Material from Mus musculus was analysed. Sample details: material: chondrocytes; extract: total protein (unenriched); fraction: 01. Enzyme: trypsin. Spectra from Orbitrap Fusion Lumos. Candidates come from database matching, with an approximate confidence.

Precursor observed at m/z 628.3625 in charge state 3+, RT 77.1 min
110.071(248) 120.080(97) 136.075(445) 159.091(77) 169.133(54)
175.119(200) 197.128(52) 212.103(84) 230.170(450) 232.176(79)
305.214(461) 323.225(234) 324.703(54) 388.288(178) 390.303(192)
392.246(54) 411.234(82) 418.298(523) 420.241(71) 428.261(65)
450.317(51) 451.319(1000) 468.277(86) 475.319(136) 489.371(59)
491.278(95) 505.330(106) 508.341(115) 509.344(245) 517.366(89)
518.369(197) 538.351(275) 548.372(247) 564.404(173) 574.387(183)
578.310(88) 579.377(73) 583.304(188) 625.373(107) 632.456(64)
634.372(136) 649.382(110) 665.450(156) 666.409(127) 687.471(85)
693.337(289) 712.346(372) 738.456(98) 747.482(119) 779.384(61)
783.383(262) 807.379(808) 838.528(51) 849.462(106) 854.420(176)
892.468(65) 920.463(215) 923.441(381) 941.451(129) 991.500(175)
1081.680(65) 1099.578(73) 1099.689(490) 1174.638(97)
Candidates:
- [+304.2071]-DASDNLAVQTLK[+304.2071], probability 0.99
Modified residues: a TMTpro tag on the N-terminus and a TMTpro tag on K12
Elemental formula: C69[13C]14H141N17[15N]4O27
Bond coverage: 10 of 11
Protein match: eIF-2-alpha kinase GCN2 (Eif2ak4, Q9QZ05)
Location: 1501-1512
Organism: Mus musculus
Neutral mass: 1882.066 Da
Order not fixed by the main ion series: V8-Q9
Peak assignments: 305.214 = tag ion, 392.246 = a1+, 420.241 = b1+, 451.319 = y1+, 491.278 = b2+, 564.404 = y2+, 578.310 = b3+, 665.450 = y3+, 693.337 = b4+, 779.384 = a5+, 807.379 = b5+, 892.468 = a6+, 920.463 = b6+, 991.500 = b7+